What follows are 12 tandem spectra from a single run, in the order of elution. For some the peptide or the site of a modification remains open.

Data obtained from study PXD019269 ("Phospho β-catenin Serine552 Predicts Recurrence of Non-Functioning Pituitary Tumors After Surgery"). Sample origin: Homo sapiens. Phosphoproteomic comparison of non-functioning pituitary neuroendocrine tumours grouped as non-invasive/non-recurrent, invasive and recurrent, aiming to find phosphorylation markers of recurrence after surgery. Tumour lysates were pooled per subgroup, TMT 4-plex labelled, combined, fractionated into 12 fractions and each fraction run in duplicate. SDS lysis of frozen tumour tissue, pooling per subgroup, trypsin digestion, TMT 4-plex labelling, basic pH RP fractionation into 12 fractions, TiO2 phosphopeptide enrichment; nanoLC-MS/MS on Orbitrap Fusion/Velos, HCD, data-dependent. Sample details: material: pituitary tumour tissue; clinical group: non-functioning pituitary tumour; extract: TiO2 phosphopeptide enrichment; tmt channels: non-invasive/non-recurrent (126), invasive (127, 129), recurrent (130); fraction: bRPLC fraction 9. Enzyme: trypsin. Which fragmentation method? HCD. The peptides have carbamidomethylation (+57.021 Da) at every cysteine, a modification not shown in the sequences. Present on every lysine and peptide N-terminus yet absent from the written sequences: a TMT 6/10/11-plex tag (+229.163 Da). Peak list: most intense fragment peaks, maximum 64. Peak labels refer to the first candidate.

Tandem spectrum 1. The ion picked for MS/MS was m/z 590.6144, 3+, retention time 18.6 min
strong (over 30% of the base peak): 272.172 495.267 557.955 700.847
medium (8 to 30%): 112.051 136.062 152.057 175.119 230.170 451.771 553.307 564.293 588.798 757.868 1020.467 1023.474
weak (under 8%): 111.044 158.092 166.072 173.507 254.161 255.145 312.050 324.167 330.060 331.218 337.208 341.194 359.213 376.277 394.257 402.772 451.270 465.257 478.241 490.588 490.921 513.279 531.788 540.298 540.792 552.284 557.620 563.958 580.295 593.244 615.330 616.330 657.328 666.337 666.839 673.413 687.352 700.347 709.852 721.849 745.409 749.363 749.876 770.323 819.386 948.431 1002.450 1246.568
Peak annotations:
- 175.119: y(1) +R
- 272.172: y(2) +P
- 593.244: y(5) +PGS[+79.9663]
- 359.213: b(1) +E
- 394.257: b(3) 2+ +AK
- 451.771: b(4) 2+ +D
- 531.788: b(5) 2+ +C
- 666.337: b(8) 2+ +DPG
- 158.092: y(1)-NH3
- 254.161: y(2)-H2O
- 255.145: y(2)-NH3
- 341.194: y(3)-H3PO4
- 495.267: y(5)-H3PO4
- 770.323: y(7)-H3PO4
- 580.295: b(6)-H2O 2+
- 657.328: b(8)-H2O 2+
- 700.847: b(9)-H3PO4 2+
- 331.218: a(1)
- 557.955: prec-H3PO4 3+
- 230.170: tag ion
- 666.839: b(8) 2+ 13C
Possible sequences:
- EAKDCDPGS[+79.9663]PR (99%)
PTMs: phosphorylation on S9
Elemental formula: C64[13C]8H119N18[15N]2O27PS
Calculated mass: 1768.8221 Da
Source protein: Vigilin (HDLBP, Q00341)

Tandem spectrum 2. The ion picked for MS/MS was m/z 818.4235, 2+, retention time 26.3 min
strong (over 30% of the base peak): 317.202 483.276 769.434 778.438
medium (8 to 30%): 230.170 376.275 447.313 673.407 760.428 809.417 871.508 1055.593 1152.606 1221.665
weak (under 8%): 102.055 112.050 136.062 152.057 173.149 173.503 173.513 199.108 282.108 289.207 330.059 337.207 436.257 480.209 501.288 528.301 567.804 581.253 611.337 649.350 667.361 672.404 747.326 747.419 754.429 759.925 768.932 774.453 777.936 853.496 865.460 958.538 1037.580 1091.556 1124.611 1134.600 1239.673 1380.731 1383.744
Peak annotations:
- 376.275: y(1) +K
- 447.313: y(2) +A
- 673.407: y(4) +PE
- 774.453: y(5) +T
- 871.508: y(6) +P
- 436.257: y(6) 2+
- 958.538: y(7) +S
- 1055.593: y(8) +P
- 528.301: y(8) 2+
- 317.202: b(1) +S
- 581.253: b(3) +PS[+79.9663]
- 853.496: y(6)-H2O
- 1037.580: y(8)-H2O
- 1124.611: y(9)-H3PO4
- 1221.665: y(10)-H3PO4
- 611.337: y(10)-H3PO4 2+
- 483.276: b(3)-H3PO4
- 667.361: b(5)-H3PO4
- 747.326: b(5)-H2O
- 865.460: b(7)-H3PO4
- 1091.556: b(9)-H3PO4
- 289.207: a(1)
- 769.434: prec-H3PO4 2+
- 809.417: prec-H2O 2+
- 199.108: PT internal
- 102.055: immonium E
- 230.170: tag ion
Possible sequences:
- SPS[+79.9663]PSPTPEAK (99%)
PTMs: phosphorylation on S3
Elemental formula: C63[13C]8H117N14[15N]2O25P
Calculated mass: 1634.8322 Da
Source protein: SWI/SNF complex subunit SMARCC2 (SMARCC2, Q8TAQ2)

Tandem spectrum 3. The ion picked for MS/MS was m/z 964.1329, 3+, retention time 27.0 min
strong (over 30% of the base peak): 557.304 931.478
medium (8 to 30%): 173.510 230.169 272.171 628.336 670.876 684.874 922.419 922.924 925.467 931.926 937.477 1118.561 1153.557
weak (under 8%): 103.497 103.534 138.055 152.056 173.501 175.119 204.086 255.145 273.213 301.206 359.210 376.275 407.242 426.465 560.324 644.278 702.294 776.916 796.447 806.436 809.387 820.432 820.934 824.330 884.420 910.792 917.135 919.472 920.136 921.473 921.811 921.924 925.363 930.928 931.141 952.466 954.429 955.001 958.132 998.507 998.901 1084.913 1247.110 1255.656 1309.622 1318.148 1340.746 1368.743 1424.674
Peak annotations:
- 175.119: y(1) +R
- 272.171: y(2) +P
- 557.304: y(5) +PTS
- 301.206: b(1) +A
- 560.324: b(4) +TAS
- 407.242: b(6) 2+ +PR
- 1255.656: b(11)
- 628.336: b(11) 2+
- 1368.743: b(12) +I
- 684.874: b(12) 2+
- 776.916: b(14) 2+ +PS
- 820.432: b(15) 2+ +S
- 955.001: b(18) 2+ +PTA
- 255.145: y(2)-NH3
- 884.420: y(10)-H3PO4
- 1153.557: y(13)-H3PO4
- 1424.674: y(16)-H3PO4
- 796.447: b(6)-NH3
- 1118.561: b(23)-H3PO4 2+
- 273.213: a(1)
- 1340.746: a(12)
- 931.478: prec-H3PO4 3+
- 958.132: prec-H2O 3+
- 230.169: tag ion
- 820.934: b(15) 2+ 13C
Possible sequences:
- ATASPRPSSGNIPSSPTASGGGS[+79.9663]PTSPR (95%)
PTMs: phosphorylation on S23
Elemental formula: C113[13C]4H194N36[15N]O46P
Calculated mass: 2889.3821 Da
Source protein: Bridging integrator 2 (BIN2, Q9UBW5)

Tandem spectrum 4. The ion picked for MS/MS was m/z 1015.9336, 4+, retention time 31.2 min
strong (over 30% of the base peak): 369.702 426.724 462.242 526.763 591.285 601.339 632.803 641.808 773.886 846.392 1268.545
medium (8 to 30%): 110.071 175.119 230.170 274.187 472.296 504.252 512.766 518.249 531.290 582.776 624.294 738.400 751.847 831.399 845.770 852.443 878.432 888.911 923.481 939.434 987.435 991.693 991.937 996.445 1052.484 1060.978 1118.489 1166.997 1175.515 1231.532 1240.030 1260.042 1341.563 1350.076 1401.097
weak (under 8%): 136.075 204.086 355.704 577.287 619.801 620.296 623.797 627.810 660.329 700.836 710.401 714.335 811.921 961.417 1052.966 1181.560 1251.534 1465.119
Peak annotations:
- 175.119: y(1) +R
- 274.187: y(2) +V
- 531.290: y(4) +QE
- 660.329: y(5) +E
- 846.392: y(7) +GE
- 961.417: y(8) +D
- 773.886: y(11) 2+ +KNN
- 831.399: y(12) 2+ +D
- 888.911: y(13) 2+ +D
- 939.434: y(14) 2+ +T
- 1060.978: y(16) 2+ +EN
- 1118.489: y(17) 2+ +D
- 1175.515: y(18) 2+ +N
- 1240.030: y(19) 2+ +E
- 1268.545: y(20) 2+ +G
- 1350.076: y(21) 2+ +Y
- 472.296: b(2) +EL
- 601.339: b(3) +E
- 738.400: b(4) +H
- 369.702: b(4) 2+
- 852.443: b(5) +N
- 426.724: b(5) 2+
- 923.481: b(6) +A
- 462.242: b(6) 2+
- 526.763: b(7) 2+ +E
- 1181.560: b(8) +E
- 591.285: b(8) 2+
- 1166.997: y(18)-NH3 2+
- 1231.532: y(19)-NH3 2+
- 1260.042: y(20)-NH3 2+
- 1341.563: y(21)-NH3 2+
- 518.249: b(7)-NH3 2+
- 582.776: b(8)-NH3 2+
- 632.803: b(9)-H3PO4 2+
- 714.335: b(10)-H3PO4 2+
- 710.401: a(4)
- 110.071: immonium H
- 136.075: immonium Y
- 230.170: tag ion
Possible sequences:
- ELEHNAEET[+79.9663]YGENDENTDDKNNDGEEQEVR (55%)
- ELEHNAEETY[+79.9663]GENDENTDDKNNDGEEQEVR (45%)
The site of the modification is ambiguous.
Source protein: Golgi integral membrane protein 4 (GOLIM4, O00461)

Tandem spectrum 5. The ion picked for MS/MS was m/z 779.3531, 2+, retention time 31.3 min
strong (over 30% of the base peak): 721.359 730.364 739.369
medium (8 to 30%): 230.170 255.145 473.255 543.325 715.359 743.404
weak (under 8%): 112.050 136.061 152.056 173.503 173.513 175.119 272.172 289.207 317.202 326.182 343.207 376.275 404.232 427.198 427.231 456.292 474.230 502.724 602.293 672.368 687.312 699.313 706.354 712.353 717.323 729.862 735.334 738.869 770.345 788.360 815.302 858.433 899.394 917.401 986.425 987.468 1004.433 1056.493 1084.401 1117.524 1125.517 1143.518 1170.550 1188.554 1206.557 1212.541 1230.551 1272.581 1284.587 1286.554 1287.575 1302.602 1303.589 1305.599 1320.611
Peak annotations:
- 175.119: y(1) +R
- 272.172: y(2) +P
- 343.207: y(3) +A
- 456.292: y(4) +L
- 543.325: y(5) +S
- 672.368: y(6) +E
- 743.404: y(7) +A
- 858.433: y(8) +D
- 987.468: y(9) +E
- 317.202: b(1) +S
- 404.232: b(2) +S
- 815.302: b(5) +S[+79.9663]ED
- 255.145: y(2)-NH3
- 326.182: y(3)-NH3
- 1056.493: y(10)-H3PO4
- 1143.518: y(11)-H3PO4
- 473.255: b(3)-H3PO4
- 602.293: b(4)-H3PO4
- 717.323: b(5)-H3PO4
- 788.360: b(6)-H3PO4
- 917.401: b(7)-H3PO4
- 1004.433: b(8)-H3PO4
- 1084.401: b(8)-H2O
- 1117.524: b(9)-H3PO4
- 1188.554: b(10)-H3PO4
- 289.207: a(1)
- 730.364: prec-H3PO4 2+
- 770.345: prec-H2O 2+
- 230.170: tag ion
Possible sequences:
- SSS[+79.9663]EDAESLAPR (98%)
PTMs: phosphorylation on S3
Elemental formula: C57[13C]4H102N16[15N]O28P
Calculated mass: 1556.6922 Da
Source protein: La-related protein 7 (LARP7, Q4G0J3)

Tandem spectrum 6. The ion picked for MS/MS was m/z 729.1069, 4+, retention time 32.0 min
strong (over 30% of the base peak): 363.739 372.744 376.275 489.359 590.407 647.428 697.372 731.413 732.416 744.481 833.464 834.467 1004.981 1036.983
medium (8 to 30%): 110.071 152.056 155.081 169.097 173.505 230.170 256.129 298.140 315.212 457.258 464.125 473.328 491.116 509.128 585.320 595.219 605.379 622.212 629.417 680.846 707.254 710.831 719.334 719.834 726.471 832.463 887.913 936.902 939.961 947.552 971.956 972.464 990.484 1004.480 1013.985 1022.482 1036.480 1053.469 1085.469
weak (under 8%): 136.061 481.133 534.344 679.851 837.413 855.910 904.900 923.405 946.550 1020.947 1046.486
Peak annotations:
- 376.275: y(1) +K
- 489.359: y(2) +L
- 590.407: y(3) +T
- 647.428: y(4) +G
- 744.481: y(5) +P
- 372.744: y(5) 2+
- 936.902: b(16) 2+
- 1020.947: b(18) 2+ +PA
- 1085.469: b(19) 2+ +E
- 629.417: y(4)-H2O
- 315.212: y(4)-H2O 2+
- 726.471: y(5)-H2O
- 363.739: y(5)-H2O 2+
- 457.258: b(3)-H3PO4
- 585.320: b(4)-H3PO4
- 887.913: b(16)-H3PO4 2+
- 971.956: b(18)-H3PO4 2+
- 1036.480: b(19)-H3PO4 2+
- 155.081: PG internal
- 169.097: PA internal
- 256.129: PGT internal
- 298.140: PAE internal
- 230.170: tag ion
- 972.464: b(18)-H3PO4 2+ 13C
- 1036.983: b(19)-H3PO4 2+ 13C
Possible sequences:
- TGS[+79.9663]QEGTSM[+15.9949]EGSRPAAPAEPGTLK (55%)
- T[+79.9663]GSQEGTSM[+15.9949]EGSRPAAPAEPGTLK (25%)
The site of the modification is ambiguous.

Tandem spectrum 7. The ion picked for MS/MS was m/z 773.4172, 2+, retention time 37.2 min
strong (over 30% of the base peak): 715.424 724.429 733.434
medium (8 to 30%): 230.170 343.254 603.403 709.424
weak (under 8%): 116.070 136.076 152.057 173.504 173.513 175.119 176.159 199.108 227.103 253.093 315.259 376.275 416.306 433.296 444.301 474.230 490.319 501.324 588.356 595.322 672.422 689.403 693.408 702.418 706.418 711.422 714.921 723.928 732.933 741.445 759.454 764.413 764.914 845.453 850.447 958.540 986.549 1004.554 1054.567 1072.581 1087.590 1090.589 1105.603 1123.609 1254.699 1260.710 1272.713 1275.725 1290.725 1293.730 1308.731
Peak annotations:
- 376.275: y(1) +K
- 490.319: y(2) +N
- 603.403: y(3) +L
- 343.254: b(1) +L
- 444.301: b(2) +T
- 501.324: b(3) +G
- 588.356: b(4) +S
- 689.403: b(5) +T
- 672.422: y(4)-H3PO4
- 759.454: y(5)-H3PO4
- 1004.554: y(8)-H3PO4
- 1105.603: y(9)-H3PO4
- 845.453: b(7)-H3PO4
- 958.540: b(8)-H3PO4
- 1072.581: b(9)-H3PO4
- 315.259: a(1)
- 416.306: a(2)
- 724.429: prec-H3PO4 2+
- 764.413: prec-H2O 2+
- 230.170: tag ion
- 764.914: prec-H2O 2+ 13C
Possible sequences:
- LTGSTSS[+79.9663]LNK (85%)
- LTGSTS[+79.9663]SLNK (15%)
The site of the modification is ambiguous.
PTMs: phosphorylation on S7
Elemental formula: C57[13C]8H115N14[15N]2O24P
Calculated mass: 1544.8217 Da
Source protein: Exocyst complex component 1 (EXOC1, Q9NV70)

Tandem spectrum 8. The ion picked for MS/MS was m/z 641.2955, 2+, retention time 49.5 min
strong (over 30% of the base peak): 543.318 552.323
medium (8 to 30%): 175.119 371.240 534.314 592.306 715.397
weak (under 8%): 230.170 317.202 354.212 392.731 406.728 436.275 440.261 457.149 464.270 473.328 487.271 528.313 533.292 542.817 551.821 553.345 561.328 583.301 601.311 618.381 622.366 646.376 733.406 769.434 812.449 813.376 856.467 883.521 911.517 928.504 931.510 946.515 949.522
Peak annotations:
- 175.119: y(1) +R
- 371.240: y(3) +PV
- 317.202: b(1) +S
- 464.270: b(2) +F
- 354.212: y(3)-NH3
- 440.261: y(4)-H3PO4
- 553.345: y(5)-H3PO4
- 533.292: b(3)-H3PO4
- 646.376: b(4)-H3PO4
- 813.376: b(5)-H3PO4
- 436.275: a(2)
- 592.306: prec-H3PO4 2+
- 230.170: tag ion
Possible sequences:
- SFS[+79.9663]IS[+79.9663]PVR (99%)
PTMs: phosphorylation on S3 and phosphorylation on S5
Elemental formula: C48[13C]4H87N12[15N]O20P2
Calculated mass: 1280.5770 Da
Source protein: Protein SON (SON, P18583)

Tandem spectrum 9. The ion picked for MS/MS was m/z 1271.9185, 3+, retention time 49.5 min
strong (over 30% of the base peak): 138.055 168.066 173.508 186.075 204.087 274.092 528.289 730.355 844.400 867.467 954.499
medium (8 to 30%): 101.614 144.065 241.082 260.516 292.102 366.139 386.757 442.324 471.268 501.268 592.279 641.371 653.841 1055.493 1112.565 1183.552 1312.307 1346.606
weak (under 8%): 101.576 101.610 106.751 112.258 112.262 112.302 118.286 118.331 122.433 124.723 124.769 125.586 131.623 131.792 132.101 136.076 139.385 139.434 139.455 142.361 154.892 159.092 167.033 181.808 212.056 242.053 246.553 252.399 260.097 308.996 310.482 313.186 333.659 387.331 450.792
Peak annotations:
- 471.268: y(4)
- 528.289: y(5) +G
- 641.371: y(6) +L
- 867.467: y(8) +PE
- 954.499: y(9) +S
- 1112.565: y(11) +SA
- 730.355: b(5)
- 844.400: b(6) +N
- 1055.493: b(8) +PN
- 1183.552: b(9) +Q
- 1346.606: b(10) +Y
- 136.076: immonium Y
- 159.092: immonium W
Possible sequences:
- GAEQDNPNQYSWGENYAGSSGLM[+15.9949]SASPELGPAQR (90%)
PTMs: oxidation on M23
Elemental formula: C158[13C]4H242N45[15N]O59S
Calculated mass: 3812.7176 Da
Source protein: 4'-phosphopantetheine phosphatase (PANK4, Q9NVE7)

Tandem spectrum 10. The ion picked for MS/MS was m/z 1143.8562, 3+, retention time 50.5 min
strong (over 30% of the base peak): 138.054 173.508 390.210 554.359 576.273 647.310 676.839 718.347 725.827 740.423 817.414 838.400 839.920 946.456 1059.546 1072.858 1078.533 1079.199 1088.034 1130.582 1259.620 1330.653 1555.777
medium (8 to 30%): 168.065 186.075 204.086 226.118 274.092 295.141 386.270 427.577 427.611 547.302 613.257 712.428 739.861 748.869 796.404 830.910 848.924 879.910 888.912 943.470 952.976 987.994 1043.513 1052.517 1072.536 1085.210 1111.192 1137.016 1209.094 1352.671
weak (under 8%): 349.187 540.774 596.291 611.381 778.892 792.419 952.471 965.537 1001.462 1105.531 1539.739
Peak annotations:
- 390.210: y(4)
- 576.273: y(6) +GE
- 647.310: y(7) +A
- 718.347: y(8) +A
- 817.414: y(9) +V
- 946.456: y(10) +E
- 1059.546: y(11) +I
- 1130.582: y(12) +A
- 1259.620: y(13) +E
- 1330.653: y(14) +A
- 1555.777: y(16) +PQ
- 386.270: b(1) +R
- 838.400: b(5)
- 596.291: b(8) 2+ +PQQ
- 725.827: b(11) 2+ +SGD
- 554.359: b(3)-H3PO4
- 611.381: b(4)-H3PO4
- 740.423: b(5)-H3PO4
- 965.537: b(7)-H3PO4
- 547.302: b(8)-H3PO4 2+
- 1352.671: b(11)-H3PO4
- 676.839: b(11)-H3PO4 2+
- 748.869: b(13)-H3PO4 2+
- 888.912: b(15)-H3PO4 2+
- 1001.462: b(17)-H3PO4 2+
- 1137.016: b(20)-H3PO4 2+
- 1111.192: prec-H3PO4 3+
- 226.118: PQ internal
- 613.257: PQQSGD internal
Possible sequences:
- RVS[+79.9663]GEPQQSGDGSLS[+79.9663]PQAEAIEVAAGESAGR (98%)
PTMs: phosphorylation on S3 and phosphorylation on S15
Elemental formula: C131[13C]4H224N41[15N]O58P2
Calculated mass: 3428.5449 Da
Source protein: Chloride intracellular channel protein 6 (CLIC6, Q96NY7)

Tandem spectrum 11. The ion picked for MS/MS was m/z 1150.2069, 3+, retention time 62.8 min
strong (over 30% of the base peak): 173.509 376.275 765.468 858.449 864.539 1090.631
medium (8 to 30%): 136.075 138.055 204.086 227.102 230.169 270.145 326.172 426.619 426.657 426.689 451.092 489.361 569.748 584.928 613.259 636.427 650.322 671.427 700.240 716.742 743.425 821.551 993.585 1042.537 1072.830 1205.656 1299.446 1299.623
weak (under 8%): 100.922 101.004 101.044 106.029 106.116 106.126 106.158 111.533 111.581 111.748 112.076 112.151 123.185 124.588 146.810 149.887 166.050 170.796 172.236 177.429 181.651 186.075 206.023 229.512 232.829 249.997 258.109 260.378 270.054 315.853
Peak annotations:
- 376.275: y(1) +K
- 489.361: y(2) +L
- 636.427: y(3) +F
- 765.468: y(4) +E
- 864.539: y(5) +V
- 993.585: y(6) +E
- 1090.631: y(7) +P
- 1205.656: y(8) +D
- 743.425: b(5)
- 858.449: b(6) +D
- 1042.537: b(8) +PS
- 1299.623: b(10) +QE
- 227.102: PE internal
- 258.109: QE internal
- 326.172: PEV internal
- 136.075: immonium Y
- 230.169: tag ion
Possible sequences:
- NLTANDPSQEYVAS[+79.9663]EGEEDPEVEFLK (60%)
- NLTANDPSQEY[+79.9663]VASEGEEDPEVEFLK (30%)
The site of the modification is ambiguous.
Source protein: Corepressor interacting with RBPJ 1 (CIR1, Q86X95)

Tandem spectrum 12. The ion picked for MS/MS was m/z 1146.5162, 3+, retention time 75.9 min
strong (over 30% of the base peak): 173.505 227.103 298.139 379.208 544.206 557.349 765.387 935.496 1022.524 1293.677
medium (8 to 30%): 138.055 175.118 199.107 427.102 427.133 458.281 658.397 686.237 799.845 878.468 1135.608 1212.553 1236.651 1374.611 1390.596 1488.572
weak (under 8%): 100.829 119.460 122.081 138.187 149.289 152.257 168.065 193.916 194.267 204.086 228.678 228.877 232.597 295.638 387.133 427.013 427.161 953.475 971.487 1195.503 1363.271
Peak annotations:
- 175.118: y(1) +R
- 379.208: y(3) +GF
- 765.387: y(7)
- 878.468: y(8) +I
- 935.496: y(9) +G
- 1022.524: y(10) +S
- 1135.608: y(11) +L
- 1236.651: y(12) +T
- 1293.677: y(13) +G
- 458.281: b(2) +EV
- 557.349: b(3) +V
- 658.397: b(4) +T
- 1488.572: b(11)
- 971.487: b(7)-H3PO4
- 1195.503: b(9)-H2O
- 199.107: PE-CO internal
- 227.103: PE internal
- 298.139: PEA internal
- 387.133: CPE internal
- 544.206: PEAMD internal
Possible sequences:
- EVVTS[+79.9663]EDGSDCPEAMDLGTLSGIGTLDGFR (85%)
PTMs: phosphorylation on S5
Elemental formula: C137[13C]4H227N35[15N]O57PS2
Calculated mass: 3436.5254 Da
Source protein: Fibrinogen alpha chain (FGA, P02671)